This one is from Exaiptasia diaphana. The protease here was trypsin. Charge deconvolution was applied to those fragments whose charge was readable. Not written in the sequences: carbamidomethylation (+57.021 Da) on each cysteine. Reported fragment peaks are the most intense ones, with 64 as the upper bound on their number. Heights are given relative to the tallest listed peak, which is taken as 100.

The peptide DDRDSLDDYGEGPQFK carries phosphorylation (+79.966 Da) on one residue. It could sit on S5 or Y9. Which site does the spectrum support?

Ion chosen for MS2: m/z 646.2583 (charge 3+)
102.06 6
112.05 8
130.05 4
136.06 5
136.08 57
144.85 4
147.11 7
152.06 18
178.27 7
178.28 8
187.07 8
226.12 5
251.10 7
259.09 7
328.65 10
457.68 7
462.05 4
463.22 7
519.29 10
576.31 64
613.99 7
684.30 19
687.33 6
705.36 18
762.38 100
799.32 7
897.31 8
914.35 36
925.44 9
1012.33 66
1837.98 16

ion(s): b7 at 897.31, y8 at 925.44 and b8 at 1012.33 | fits: S5 | does not fit: Y9. S5 is the modified position, so the peptide reads DDRDS[Phospho]LDDYGEGPQFK.

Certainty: very high
Peak annotations: 147.11 is y1 | 519.29 is y4 | 576.31 is y5 | 705.36 is y6 | 762.38 is y7 | 925.44 is y8 | 463.22 is y8++ | 897.31 is b7 | 1012.33 is b8 | 687.33 is y6-H2O | 684.30 is b6-H3PO4 | 799.32 is b7-H3PO4 | 914.35 is b8-H3PO4 | 457.68 is b8-H3PO4++ | 187.07 is internal GE | 226.12 is internal PQ | 102.06 is imm E | 136.08 is imm Y